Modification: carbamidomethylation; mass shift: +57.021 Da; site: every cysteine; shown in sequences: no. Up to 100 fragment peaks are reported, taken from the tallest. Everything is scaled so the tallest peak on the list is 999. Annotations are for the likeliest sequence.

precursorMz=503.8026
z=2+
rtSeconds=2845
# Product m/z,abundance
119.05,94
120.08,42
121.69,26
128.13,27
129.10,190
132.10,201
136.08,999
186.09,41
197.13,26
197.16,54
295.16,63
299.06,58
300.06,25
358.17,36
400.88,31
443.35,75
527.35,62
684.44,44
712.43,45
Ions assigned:
132.10,y1+ +I
295.16,y2+ +Y
527.35,b5+
712.43,b7+ +AN
684.44,a7+
186.09,int(AN)
358.17,int(TAAN)
136.08,immonium Y
Assignment: KILTAANYI [strong, 90%]
Calculated monoisotopic mass: 1005.5859 Da
Matched intensity: 70%
Protein match: Glycine reductase (HMPREF9195_01245, A0AA87NS86)
Position in protein: 374-382

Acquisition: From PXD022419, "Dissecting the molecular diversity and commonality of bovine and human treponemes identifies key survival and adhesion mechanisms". Recorded for this sample: material: cell pellet. Proteolysis: trypsin. The data come from Q Exactive.